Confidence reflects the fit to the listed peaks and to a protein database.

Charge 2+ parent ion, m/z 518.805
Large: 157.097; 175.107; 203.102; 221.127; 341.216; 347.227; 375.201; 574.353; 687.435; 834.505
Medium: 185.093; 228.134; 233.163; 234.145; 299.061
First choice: TTFLNILSK, 99%
Modified residues: none
Formula: C48H81N11O14
Calculated monoisotopic mass: 1035.5964 Da
Share of listed intensity explained: 85%
Residues the ladder does not order: N5-I6, S8-K9
Marked peaks: a2 175.107; b2-H2O 185.093; b2 203.102; int. LN 228.134; y2 234.145; int. LNI 341.216; y3 347.227; int. FLN 375.201; y5 574.353; y6 687.435; y7 834.505

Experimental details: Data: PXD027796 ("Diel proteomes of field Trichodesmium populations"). Sample details: organism: Trichodesmium; material: colonies of mixed morphology; setting: open ocean surface, subtropical Atlantic; extract: SDS protein extract, tryptic digest. Proteolysis was carried out with trypsin. The data come from Q Exactive HF.